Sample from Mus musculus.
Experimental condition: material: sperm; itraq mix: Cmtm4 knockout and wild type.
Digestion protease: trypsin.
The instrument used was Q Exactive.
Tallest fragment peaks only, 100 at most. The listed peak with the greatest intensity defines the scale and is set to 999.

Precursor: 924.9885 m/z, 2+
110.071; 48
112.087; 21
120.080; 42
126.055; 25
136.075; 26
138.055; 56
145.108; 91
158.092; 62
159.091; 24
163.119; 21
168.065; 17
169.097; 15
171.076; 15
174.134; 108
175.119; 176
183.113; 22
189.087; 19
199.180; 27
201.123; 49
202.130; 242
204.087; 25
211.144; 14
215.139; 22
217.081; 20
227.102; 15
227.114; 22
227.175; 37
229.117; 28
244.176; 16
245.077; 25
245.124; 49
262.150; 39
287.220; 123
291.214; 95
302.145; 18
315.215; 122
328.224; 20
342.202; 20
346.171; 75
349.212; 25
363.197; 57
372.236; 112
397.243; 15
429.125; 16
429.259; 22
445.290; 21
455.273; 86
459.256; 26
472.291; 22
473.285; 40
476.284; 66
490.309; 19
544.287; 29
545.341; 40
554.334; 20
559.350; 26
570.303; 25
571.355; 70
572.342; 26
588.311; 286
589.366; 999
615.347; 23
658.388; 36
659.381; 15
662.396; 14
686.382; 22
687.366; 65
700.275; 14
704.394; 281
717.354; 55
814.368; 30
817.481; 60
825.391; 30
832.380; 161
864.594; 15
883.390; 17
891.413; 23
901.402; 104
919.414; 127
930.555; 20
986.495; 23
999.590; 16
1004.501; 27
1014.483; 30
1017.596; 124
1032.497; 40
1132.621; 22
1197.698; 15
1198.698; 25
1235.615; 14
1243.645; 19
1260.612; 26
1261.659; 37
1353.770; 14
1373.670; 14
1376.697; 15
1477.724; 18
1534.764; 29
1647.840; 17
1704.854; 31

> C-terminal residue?
R, arginine.

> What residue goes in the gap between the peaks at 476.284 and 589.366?
The gap is 113.082, which matches leucine or isoleucine (L/I), residue mass 113.084.

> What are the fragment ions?
175.12 y1, 262.15 y2, 363.20 y3, 476.28 y4, 589.37 y5, 704.39 y6, 817.48 y7, 930.56 y8, 1017.60 y9, 1132.62 y10, 1261.66 y11, 1376.70 y12, 1477.72 y13, 1534.76 y14, 1647.84 y15, 202.13 b1, 315.22 b2, 372.24 b3, 473.29 b4, 588.31 b5, 717.35 b6, 832.38 b7, 919.41 b8, 1032.50 b9, 1260.61 b11, 158.09 y1-NH3, 245.12 y2-NH3, 346.17 y3-NH3, 459.26 y4-NH3, 571.36 y5-H2O, 572.34 y5-NH3, 686.38 y6-H2O, 687.37 y6-NH3, 999.59 y9-H2O, 1243.65 y11-H2O, 455.27 b4-H2O, 570.30 b5-H2O, 814.37 b7-H2O, 901.40 b8-H2O, 1014.48 b9-H2O, 174.13 a1, 287.22 a2, 445.29 a4, 891.41 a8, 1004.50 a9, 171.08 TS-H2O internal, 183.11 SI-H2O internal, 189.09 TS internal, 199.18 IL-CO internal, 201.12 SI internal, 215.14 LT internal, 217.08 TD internal, 227.18 IL internal, 229.12 LN(deam) internal, 245.08 DE internal, 328.22 LLT internal, 342.20 ILN(deam) internal, 112.09 Imm-R-NH3, 145.11 tag ion

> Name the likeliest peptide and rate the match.
(itraq4)-GLGTDEDSILN(deam)LLTSR 99%

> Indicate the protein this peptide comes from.
Annexin A5 (Anxa5, P48036), residues 28 to 43.

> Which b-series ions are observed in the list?
b1, b2, b3, b4, b5, b6, b7, b8, b9 and b11.